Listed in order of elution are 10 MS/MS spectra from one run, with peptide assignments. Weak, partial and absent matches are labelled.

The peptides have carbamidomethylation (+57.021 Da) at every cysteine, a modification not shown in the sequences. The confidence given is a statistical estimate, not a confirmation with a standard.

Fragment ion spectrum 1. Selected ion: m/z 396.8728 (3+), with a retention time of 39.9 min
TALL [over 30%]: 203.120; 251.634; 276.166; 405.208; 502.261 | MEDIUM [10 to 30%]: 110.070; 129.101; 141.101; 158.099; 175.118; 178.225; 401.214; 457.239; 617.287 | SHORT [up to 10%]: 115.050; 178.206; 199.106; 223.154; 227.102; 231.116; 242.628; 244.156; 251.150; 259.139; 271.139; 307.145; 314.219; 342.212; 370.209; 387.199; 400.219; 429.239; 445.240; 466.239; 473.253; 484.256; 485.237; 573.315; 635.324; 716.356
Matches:
* MVK(+114.04)VDPETR	0.99
Molecular formula: C49H85N15O17S | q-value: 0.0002 | Neutral mass: 1187.597 Da | Order taken from the database: M1-V2
What each peak is: 502.261 = y4, 276.166 = y2, 203.120 = a2, 251.634 = y4++, 405.208 = y3, 175.118 = y1, 457.239 = K(+114.04)VD internal, 617.287 = y5, 387.199 = y3-H2O, 231.116 = b2, 199.106 = PE-CO internal, 485.237 = y4-NH3, 242.628 = y4-H2O++, 473.253 = b3, 314.219 = VK(+114.04)-CO internal, 484.256 = y4-H2O, 259.139 = y2-NH3, 716.356 = y6, 342.212 = VK(+114.04) internal, 227.102 = PE internal

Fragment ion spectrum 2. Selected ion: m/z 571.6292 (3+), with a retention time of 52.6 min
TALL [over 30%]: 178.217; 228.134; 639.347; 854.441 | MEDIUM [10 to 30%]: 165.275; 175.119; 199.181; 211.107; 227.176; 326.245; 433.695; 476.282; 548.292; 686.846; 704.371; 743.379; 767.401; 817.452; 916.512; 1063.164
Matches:
* VQFGANK(+114.04)SQYSLTR	0.90
Molecular formula: C74H117N23O24 | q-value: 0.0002 | Neutral mass: 1711.866 Da | Order taken from the database: V1-Q2, F3-K7, S11-T13
What each peak is: 854.441 = y7, 228.134 = b2, 639.347 = y5, 476.282 = y4, 743.379 = y12++, 767.401 = y6, 211.107 = b2-NH3, 175.119 = y1

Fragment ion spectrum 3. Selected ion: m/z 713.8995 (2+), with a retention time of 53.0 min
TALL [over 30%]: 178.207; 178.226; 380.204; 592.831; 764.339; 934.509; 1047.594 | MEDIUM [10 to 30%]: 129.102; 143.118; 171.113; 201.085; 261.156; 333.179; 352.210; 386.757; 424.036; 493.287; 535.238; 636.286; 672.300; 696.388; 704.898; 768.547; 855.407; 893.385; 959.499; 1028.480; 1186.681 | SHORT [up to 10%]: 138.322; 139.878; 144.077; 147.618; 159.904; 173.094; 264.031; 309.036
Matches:
* K(+114.04)HLGTLNFGGIR	0.90
Molecular formula: C63H103N21O17 | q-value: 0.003 | Neutral mass: 1425.784 Da | Order taken from the database: G4-R12
What each peak is: 1047.594 = y10, 934.509 = y9, 380.204 = b2, 592.831 = y11++, 493.287 = b3, 704.898 = precursor-H2O++, 171.113 = LG internal, 143.118 = LG-CO internal, 352.210 = a2

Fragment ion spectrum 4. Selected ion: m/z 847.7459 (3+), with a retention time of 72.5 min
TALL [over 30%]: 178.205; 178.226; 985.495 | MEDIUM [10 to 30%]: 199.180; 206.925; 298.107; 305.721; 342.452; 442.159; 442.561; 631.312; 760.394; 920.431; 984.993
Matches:
* DEQSIGLK(+114.04)DSLLAHSSDPVEMR	0.60
Neutral mass: 2540.216 Da
What each peak is: 985.495 = b8, 984.993 = y17++, 442.159 = b4-H2O, 920.431 = y8, 631.312 = y5

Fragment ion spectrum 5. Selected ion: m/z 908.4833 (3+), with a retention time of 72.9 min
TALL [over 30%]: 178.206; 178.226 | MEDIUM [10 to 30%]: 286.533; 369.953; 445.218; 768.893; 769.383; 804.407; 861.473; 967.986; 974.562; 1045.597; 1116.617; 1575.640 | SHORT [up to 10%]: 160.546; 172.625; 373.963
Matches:
* KVEHEISEGNVATAAAAALASAATK(+114.04)AK	0.55
* KVEHEISEGNVATAAAAALASAATKAK(+114.04)	0.05
The fragments leave the site open.
Neutral mass: 2722.428 Da
What each peak is (top candidate): 861.473 = y8, 974.562 = y9, 804.407 = b16++, 768.893 = b15++, 1045.597 = y10, 1116.617 = y11

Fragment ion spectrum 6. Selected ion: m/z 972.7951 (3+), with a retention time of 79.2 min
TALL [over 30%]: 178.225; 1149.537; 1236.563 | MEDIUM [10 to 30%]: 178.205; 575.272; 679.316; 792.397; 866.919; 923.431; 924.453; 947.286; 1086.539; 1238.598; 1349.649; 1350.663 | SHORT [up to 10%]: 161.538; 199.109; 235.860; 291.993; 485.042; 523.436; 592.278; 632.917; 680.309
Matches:
* GSAFSTSISK(+114.04)QETELSPEMISSGSWR	0.90
Molecular formula: C123H194N34O46S | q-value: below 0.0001 | Neutral mass: 2915.363 Da | Order taken from the database: G1-E14, P17-E18, S22-R26
What each peak is: 1149.537 = y10, 1236.563 = y11, 575.272 = y10++, 679.316 = y6, 923.431 = y8, 792.397 = y7, 1350.663 = y12 13C, 1349.649 = y12, 924.453 = b17-NH3++, 592.278 = y5

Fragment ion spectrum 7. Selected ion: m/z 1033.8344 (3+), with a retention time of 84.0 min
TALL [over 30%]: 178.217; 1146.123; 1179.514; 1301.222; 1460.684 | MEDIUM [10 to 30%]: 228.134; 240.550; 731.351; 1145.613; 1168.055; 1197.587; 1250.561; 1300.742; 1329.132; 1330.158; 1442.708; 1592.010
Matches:
* LNNTPDSDWLQLK(+114.04)PLAGTDDSVVSEDR	0.60
Neutral mass: 3098.481 Da
What each peak is: 1460.684 = y14, 1179.514 = y11, 228.134 = b2, 1250.561 = y12, 1329.132 = y23++

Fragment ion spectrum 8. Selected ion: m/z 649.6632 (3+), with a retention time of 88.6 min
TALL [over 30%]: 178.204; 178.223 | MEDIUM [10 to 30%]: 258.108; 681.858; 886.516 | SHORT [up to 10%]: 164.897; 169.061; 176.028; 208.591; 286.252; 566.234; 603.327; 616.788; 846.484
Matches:
* (+42.01)-SGALDVLQM(+15.99)K(+114.04)EEDVLK	0.55
Neutral mass: 1945.968 Da
What each peak is: 258.108 = b3, 681.858 = y10++, 169.061 = b2-H2O, 616.788 = y9-NH3++, 603.327 = y5

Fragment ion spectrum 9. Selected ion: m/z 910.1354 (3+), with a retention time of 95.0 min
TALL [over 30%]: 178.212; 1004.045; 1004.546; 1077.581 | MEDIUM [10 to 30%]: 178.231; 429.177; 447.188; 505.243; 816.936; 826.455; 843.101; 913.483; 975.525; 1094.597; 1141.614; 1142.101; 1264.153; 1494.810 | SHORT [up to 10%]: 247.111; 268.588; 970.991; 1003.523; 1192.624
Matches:
* (-17.03)-QAYTQFGGK(+114.04)RPFGVSLLYIGWDK	0.90
Molecular formula: C129H186N32O34 | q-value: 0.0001 | Neutral mass: 2727.384 Da | Order taken from the database: Q1-T4, G8-R10, P11-V14, S15-I19, G20-K23
What each peak is: 1004.546 = y17++ 13C, 1077.581 = y18++, 1004.045 = y17++, 429.177 = b4-H2O, 447.188 = b4, 1141.614 = y19++, 816.936 = y14-H2O++, 505.243 = y4, 1094.597 = y9, 1494.810 = y13, 975.525 = y16++

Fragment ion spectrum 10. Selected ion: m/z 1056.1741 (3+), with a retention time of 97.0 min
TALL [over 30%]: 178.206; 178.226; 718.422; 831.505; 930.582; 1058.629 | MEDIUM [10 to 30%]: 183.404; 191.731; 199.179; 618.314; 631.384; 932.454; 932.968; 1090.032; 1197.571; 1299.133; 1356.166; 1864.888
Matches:
* LLEDFLQEGEEPDEDDAYQVLSTLK(+114.04)R	0.90
Molecular formula: C137H212N34O52 | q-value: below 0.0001 | Neutral mass: 3165.500 Da | Order taken from the database: L1-F5, L6-E8, G9-E11, P12-Y18, T23-R26
What each peak is: 831.505 = y6, 718.422 = y5, 1058.629 = y8, 930.582 = y7, 618.314 = b5, 932.454 = y15++, 199.179 = a2, 1090.032 = y18++, 631.384 = y4

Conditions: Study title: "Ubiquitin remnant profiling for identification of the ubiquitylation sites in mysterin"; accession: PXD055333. Sample species: Homo sapiens. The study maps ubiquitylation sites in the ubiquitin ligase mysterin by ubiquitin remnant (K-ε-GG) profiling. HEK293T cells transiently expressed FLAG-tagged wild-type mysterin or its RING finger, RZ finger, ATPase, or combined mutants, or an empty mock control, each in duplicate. Digestion protease: trypsin. Mass spectrometer Orbitrap Fusion Lumos, fragmentation HCD.